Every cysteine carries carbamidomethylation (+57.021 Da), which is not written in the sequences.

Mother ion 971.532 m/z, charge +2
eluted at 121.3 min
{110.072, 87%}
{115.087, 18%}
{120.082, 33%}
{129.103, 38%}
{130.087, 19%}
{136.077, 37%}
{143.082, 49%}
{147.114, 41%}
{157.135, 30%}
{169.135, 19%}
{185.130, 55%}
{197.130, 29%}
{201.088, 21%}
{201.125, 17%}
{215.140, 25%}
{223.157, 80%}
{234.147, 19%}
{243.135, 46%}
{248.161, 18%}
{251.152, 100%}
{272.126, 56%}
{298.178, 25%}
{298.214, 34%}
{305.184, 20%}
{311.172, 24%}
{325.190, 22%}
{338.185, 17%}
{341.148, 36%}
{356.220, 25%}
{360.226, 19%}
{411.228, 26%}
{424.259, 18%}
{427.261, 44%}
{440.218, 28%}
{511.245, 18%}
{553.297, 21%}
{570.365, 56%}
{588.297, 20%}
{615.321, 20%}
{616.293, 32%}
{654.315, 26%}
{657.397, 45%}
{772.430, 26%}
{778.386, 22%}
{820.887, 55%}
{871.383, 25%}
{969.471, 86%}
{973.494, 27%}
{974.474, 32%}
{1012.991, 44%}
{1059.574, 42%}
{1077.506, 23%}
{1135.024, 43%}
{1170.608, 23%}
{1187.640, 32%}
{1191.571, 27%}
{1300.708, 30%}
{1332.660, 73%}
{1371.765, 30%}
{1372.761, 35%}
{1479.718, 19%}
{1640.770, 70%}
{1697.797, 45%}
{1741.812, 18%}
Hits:
* AAELSVALQSTVDSPLNVK (0.99)
Modified residues: none; Explained intensity: 27%; Cleavages seen: 10 of 18; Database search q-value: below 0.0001; Protein's organism: Candida albicans; Measured neutral mass: 1941.049 Da; Order taken from the database: L4-V6, A7-L8, S10-V12, P15-L16, N17-V18
What each peak is: {"a2": 115.087, "y1-H2O": 129.103, "y1-NH3": 130.087, "b2": 143.082, "y1": 147.114, "b3": 272.126, "SPL internal": 298.178, "PLN internal": 325.190, "y3": 360.226, "PLNV internal": 424.259, "b6-H2O": 553.297, "y5": 570.365, "y6": 657.397, "y7": 772.430, "y10": 1059.574, "y11-NH3": 1170.608, "y11": 1187.640, "y13": 1371.765, "y13 M+1": 1372.761}

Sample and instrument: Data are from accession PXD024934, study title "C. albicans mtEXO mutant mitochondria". Sample organism: Candida albicans. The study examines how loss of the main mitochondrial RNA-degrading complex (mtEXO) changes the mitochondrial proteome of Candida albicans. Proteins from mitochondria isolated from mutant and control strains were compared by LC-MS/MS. Sample details: material: isolated mitochondria; extract: FASP trypsin digest. The digestion used trypsin. Recorded with HCD fragmentation (instrument: LTQ Orbitrap Elite).